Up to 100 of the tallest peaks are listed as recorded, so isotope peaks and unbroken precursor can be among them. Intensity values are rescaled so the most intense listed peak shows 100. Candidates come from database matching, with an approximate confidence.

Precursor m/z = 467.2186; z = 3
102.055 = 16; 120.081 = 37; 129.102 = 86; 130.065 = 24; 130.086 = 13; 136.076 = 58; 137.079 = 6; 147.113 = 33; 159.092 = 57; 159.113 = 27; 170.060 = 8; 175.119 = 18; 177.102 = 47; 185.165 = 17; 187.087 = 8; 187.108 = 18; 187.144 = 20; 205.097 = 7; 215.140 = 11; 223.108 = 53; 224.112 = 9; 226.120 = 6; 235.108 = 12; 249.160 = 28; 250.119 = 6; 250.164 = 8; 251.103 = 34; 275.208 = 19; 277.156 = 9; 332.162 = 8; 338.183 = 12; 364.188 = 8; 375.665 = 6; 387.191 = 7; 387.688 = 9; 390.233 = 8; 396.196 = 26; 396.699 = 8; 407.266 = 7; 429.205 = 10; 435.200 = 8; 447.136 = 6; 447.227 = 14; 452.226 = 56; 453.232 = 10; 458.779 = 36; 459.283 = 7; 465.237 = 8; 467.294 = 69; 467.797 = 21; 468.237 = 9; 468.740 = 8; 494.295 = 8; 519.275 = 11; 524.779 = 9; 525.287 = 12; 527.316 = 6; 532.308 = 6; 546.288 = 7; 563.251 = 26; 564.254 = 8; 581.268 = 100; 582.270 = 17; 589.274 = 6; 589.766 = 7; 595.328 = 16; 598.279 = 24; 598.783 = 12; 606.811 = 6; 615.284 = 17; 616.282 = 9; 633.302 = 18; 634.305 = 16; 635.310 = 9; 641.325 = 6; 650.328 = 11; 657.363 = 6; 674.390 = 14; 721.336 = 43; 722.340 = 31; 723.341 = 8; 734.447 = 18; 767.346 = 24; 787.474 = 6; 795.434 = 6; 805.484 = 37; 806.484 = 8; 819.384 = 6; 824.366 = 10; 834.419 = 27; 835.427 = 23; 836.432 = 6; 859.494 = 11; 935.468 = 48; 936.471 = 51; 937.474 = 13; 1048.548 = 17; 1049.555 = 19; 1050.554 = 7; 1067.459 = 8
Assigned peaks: 175.119: y1, 338.183: y2, 452.226: y3, 581.268: y4, 767.346: y5, 824.366: y6, 1067.459: y8, 598.279: y9(2+), 205.097: b2, 447.227: b4, 633.302: b6, 819.384: b7, 435.200: y3-NH3, 563.251: y4-H2O, 375.665: y5-NH3(2+), 589.274: y9-H2O(2+), 589.766: y9-NH3(2+), 187.087: b2-H2O, 615.284: b6-H2O, 177.102: a2, 102.055: imm(E), 120.081: imm(F), 136.076: imm(Y), 159.092: imm(W), 137.079: imm(Y) isotope, 453.232: y3 isotope, 564.254: y4-H2O isotope, 582.270: y4 isotope, 598.783: y9(2+) isotope
Shortlist:
1. GFKNEGWENYR (prob. 99%)
Mods: none; Elemental formula: C63H86N18O19; Theoretical neutral mass: 1398.6317 Da; Precursor mass error: +1.6 ppm; Backbone bonds with an ion: 9 of 10; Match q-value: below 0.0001; Protein's organism: Cellulophaga lytica; Precursor neutral mass: 1398.634 Da
Probable second peptide in the scan: VSYLTLSDEDKK [z=3] - 147.113: y1, 187.108: b2, 275.208: y2, 390.233: y3, 519.275: y4, 634.305: y5, 721.336: y6, 834.419: y7, 935.468: y8, 1048.548: y9

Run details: Organisms in this study: Cellulophaga lytica and Pseudosulfitobacter pseudonitzschiae. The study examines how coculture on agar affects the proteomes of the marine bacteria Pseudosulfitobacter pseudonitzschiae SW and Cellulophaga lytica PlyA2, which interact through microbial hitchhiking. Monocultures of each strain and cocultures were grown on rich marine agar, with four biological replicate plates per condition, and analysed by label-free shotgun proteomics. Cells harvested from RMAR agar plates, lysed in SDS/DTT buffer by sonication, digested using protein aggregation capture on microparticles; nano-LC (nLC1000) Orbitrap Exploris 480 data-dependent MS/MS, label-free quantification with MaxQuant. The protein sample was treated with trypsin for digestion. Spectra from Orbitrap Exploris 480, fragmentation method HCD.